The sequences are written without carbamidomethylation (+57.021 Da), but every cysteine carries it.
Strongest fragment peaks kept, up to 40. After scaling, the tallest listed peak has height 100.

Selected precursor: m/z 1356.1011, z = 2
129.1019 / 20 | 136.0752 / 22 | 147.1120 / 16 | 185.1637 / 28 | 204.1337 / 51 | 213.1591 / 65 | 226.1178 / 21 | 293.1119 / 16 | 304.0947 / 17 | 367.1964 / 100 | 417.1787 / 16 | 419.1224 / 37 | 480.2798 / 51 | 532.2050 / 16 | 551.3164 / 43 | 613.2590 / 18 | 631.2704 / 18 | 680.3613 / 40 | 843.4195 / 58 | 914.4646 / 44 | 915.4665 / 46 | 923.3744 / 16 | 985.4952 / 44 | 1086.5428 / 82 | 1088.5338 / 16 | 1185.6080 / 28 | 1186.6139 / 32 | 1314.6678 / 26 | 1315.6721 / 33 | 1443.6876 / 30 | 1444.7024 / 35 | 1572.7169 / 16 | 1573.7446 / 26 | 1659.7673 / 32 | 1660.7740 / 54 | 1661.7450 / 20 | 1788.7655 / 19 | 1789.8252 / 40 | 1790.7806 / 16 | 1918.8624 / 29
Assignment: VLMGDDYEESEEEVTAAYEALYGK
How sure: 99%
Molecular formula: C118H175N25O46S
Calculated monoisotopic mass: 2710.1844 Da
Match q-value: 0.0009
Organism: Marchantia polymorpha
Residues whose order the peaks leave open: V1-L2, M3-D6, Y7-E8, S10-E11
Interpreted peaks:
129.1019: y1-H2O
136.0752: Y immonium
147.1120: y1
185.1637: a2
204.1337: y2
213.1591: b2
293.1119: internal-YE
304.0947: internal-MGD
367.1964: y3
417.1787: internal-LMGD
419.1224: internal-MGDD
480.2798: y4
551.3164: y5
613.2590: b6-H2O
631.2704: b6
680.3613: y6
843.4195: y7
914.4646: y8
915.4665: y8 M+1
923.3744: b8
985.4952: y9
1086.5428: y10
1185.6080: y11
1186.6139: y11 M+1
1443.6876: y13
1444.7024: y13 M+1
1659.7673: y15
1660.7740: y15 M+1

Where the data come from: Source species: Marchantia polymorpha. Thalli with rhizoids ground, urea/DTT extraction, chloroform-methanol precipitation, trypsin digest; pooled library SCX StageTip fractionation; EASY-nLC 1200 C18 nanoLC, Q Exactive Plus, data-dependent Top15 HCD. Recorded for this sample: run type: fraction series; material: thallus with rhizoids; pooled conditions: Tak-1, Tak-2, Mpfer-1, Mpmri-1; extract: strong cation exchange fractionation; fraction: SCX fraction 5. The sample was digested using trypsin. Instrument and fragmentation method: Q Exactive Plus, HCD.